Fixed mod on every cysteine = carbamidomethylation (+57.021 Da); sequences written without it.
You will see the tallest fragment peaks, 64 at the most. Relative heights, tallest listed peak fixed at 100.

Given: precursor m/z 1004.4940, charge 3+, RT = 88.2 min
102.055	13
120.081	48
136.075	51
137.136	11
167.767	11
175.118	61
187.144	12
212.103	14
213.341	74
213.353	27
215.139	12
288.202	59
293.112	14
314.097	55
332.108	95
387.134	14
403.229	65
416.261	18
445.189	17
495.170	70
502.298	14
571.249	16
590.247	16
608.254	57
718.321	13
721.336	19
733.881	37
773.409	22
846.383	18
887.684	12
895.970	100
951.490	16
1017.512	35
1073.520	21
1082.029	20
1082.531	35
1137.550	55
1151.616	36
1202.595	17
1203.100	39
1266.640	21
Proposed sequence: DSEYLLQENEPNLSLDQHLLEDLQR, 99%
Calculated mass: 3010.4520 Da | Precursor error: +2.7 ppm | Bond coverage: 13 of 24 | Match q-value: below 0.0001 | Species: Mus musculus | Neutral mass: 3010.460 Da | Residues whose order the peaks leave open: D1-E3, N9-E10, P11-L13, S14-L15, Q17-L19, L20-D22, L23-Q24
Fragment assignments:
- 175.12: y1
- 416.26: y3
- 773.41: y6
- 1151.62: y9
- 1266.64: y10
- 733.88: y12++
- 895.97: y15++
- 1017.51: y17++
- 1082.03: y18++
- 1202.60: y20++
- 332.11: b3
- 495.17: b4
- 608.25: b5
- 721.34: b6
- 951.49: y16-H2O++
- 1073.52: y18-NH3++
- 1137.55: y19-NH3++
- 314.10: b3-H2O
- 590.25: b5-H2O
- 212.10: int. PN
- 293.11: int. EY
- 102.06: immonium E
- 136.08: immonium Y
- 1082.53: y18++ isotope
- 1203.10: y20++ isotope

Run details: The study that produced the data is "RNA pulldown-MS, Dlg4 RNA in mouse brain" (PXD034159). Taxonomy: Mus musculus. The sample: material: brain lysate; extract: RNA pulldown eluate (biotin elution). Proteins were cut into peptides with trypsin. The instrument in this experiment was Q Exactive HF.